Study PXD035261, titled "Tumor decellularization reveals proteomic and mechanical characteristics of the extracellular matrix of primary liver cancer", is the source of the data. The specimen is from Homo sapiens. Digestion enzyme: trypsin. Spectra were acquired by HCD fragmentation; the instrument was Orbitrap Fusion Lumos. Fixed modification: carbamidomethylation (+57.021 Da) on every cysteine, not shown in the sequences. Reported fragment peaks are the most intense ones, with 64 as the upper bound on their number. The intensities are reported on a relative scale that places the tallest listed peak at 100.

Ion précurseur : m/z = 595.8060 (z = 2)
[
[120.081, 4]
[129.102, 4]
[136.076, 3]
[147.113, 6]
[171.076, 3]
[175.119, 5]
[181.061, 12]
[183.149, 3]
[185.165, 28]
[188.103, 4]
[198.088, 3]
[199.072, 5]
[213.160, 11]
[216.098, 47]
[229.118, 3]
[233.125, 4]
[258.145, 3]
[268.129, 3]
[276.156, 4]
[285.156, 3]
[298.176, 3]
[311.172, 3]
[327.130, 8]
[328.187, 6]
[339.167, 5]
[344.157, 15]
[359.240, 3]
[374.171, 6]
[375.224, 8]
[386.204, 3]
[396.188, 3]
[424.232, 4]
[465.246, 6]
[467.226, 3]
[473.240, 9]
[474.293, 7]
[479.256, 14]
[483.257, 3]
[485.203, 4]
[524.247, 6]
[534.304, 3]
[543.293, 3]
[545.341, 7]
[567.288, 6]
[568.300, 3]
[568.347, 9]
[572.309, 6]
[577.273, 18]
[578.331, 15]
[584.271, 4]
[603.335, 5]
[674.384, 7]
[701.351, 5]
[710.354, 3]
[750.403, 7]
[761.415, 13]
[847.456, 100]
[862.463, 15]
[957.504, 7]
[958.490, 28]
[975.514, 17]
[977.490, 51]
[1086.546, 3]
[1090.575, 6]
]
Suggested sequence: SQQPFEVVEK
Reliability: 99%
Also possible: none found
Modifications: none | Cleavages seen: 8 of 9 | Source protein: Carbohydrate sulfotransferase 4 (CHST4, Q8NCG5) | Residues: 157-166 | Taxon: Homo sapiens | Specificity: one end was not made by the enzyme
Peaks accounted for: imm(F) at 120.081, y1-H2O at 129.102, y1 at 147.113, a2 at 188.103, b2-H2O at 198.088, b2-NH3 at 199.072, b2 at 216.098, int EV at 229.118, y2-H2O at 258.145, y2 at 276.156, b3-NH3 at 327.130, int EVV at 328.187, b3 at 344.157, int PFE at 374.171, y3 at 375.224, y7^2 at 424.232, int PFEV at 473.240, y4 at 474.293, y8-H2O^2 at 479.256, int PFEVV at 572.309, y5 at 603.335, int PFEVVE at 701.351, y6 at 750.403, y7 at 847.456, y8-H2O at 957.504, y8-NH3 at 958.490, y8 at 975.514, y9-NH3 at 1086.546